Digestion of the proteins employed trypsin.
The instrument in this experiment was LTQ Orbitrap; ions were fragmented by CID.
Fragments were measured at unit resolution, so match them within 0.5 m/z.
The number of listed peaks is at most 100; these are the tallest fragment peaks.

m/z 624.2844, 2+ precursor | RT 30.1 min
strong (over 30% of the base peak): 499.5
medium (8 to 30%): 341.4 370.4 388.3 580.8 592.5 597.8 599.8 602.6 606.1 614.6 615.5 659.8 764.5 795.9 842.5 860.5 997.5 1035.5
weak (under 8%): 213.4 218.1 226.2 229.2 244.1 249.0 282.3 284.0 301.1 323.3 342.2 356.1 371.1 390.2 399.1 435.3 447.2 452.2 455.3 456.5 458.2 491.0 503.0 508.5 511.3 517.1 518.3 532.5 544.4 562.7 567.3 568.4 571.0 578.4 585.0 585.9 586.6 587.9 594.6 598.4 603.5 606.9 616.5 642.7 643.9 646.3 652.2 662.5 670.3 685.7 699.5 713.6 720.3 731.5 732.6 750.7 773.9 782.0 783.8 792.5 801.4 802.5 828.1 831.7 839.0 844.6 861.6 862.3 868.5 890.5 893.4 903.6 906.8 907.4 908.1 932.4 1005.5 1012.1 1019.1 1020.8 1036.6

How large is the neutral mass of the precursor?
It is 1246.554 Da, since (m/z − 1.00728) × 2 gives that value.

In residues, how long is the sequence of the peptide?
12 amino acid residues.

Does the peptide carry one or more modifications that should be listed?
Yes (cyclisation to pyroglutamate on the N-terminus and oxidation on M6).

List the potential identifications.
[Gln->pyro-Glu]-QGISSM[Oxidation]QESGPK (confidence 0.98)

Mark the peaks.
282.3 -> b3; 341.4 -> a4; 370.4 -> y4-H2O; 388.3 -> y4; 499.5 -> y5-H2O; 615.5 -> prec-H2O++; 731.5 -> b7; 732.6 -> b7 iso1; 792.5 -> y7; 842.5 -> b8-H2O; 860.5 -> b8

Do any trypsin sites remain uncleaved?
No site was missed.

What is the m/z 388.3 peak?
The ion y4 accounts for m/z 388.3: the last 4 residues (SGPK), charge 1+.